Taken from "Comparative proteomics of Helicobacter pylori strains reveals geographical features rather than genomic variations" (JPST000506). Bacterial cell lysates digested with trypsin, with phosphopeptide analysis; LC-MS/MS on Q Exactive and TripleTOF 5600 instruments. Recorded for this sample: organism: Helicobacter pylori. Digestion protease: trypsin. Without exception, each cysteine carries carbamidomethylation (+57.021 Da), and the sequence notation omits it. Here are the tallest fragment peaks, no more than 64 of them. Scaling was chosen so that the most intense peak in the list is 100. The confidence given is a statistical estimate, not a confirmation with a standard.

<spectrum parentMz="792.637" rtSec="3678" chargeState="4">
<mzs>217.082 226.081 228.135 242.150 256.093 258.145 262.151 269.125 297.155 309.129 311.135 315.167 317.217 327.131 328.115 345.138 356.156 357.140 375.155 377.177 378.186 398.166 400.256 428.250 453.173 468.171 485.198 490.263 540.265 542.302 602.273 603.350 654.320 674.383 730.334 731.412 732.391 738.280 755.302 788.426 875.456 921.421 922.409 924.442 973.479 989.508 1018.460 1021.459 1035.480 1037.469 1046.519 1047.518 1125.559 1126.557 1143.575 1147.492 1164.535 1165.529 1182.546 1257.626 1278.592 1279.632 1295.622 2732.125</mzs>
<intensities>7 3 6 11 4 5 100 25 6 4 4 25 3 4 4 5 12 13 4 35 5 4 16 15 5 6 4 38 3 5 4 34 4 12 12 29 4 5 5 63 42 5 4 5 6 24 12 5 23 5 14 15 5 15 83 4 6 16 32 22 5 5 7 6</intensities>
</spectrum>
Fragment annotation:
- y2 +SR, 262.151
- y3 +D, 377.177
- y4 +I, 490.263
- y5 +L, 603.350
- y6 +A, 674.383
- y7 +G, 731.412
- y8 +G, 788.426
- y9 +S, 875.456
- y10 +N, 989.508
- y11 +G, 1046.519
- y12 +P, 1143.575
- y13 +N, 1257.626
- b3 +SGI, 258.145
- b4 +G, 315.167
- b5 +I, 428.250
- b6 +N, 542.302
- b9 +SYE, 921.421
- b10 +N, 1035.480
- b11 +F, 1182.546
- b12 +I, 1295.622
- y12-H2O, 1125.559
- y12-NH3, 1126.557
- b4-H2O, 297.155
- b10-NH3, 1018.460
- b11-H2O, 1164.535
- b11-NH3, 1165.529
- b12-NH3, 1278.592
- a5, 400.256
- TD internal, 217.082
- IN internal, 228.135
- IQ internal, 242.150
- NPG internal, 269.125
- QTD-H2O internal, 327.131
- QTD internal, 345.138
- PGNS internal, 356.156
- TDAS internal, 375.155
- y3 iso1, 378.186
- b9 iso1, 922.409
- y11 iso1, 1047.518
Interpretation: SGIGINSYENFIQTDASINPGNSGGALIDSR
Confidence: secure
Modifications: none | Molecular formula: C134H211N39O50 | Matched intensity: 86% | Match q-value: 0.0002 | Observed mass: 3166.519 Da | Residues the ladder does not order: S1-I3, S7-E9, Q13-I18, S30-R31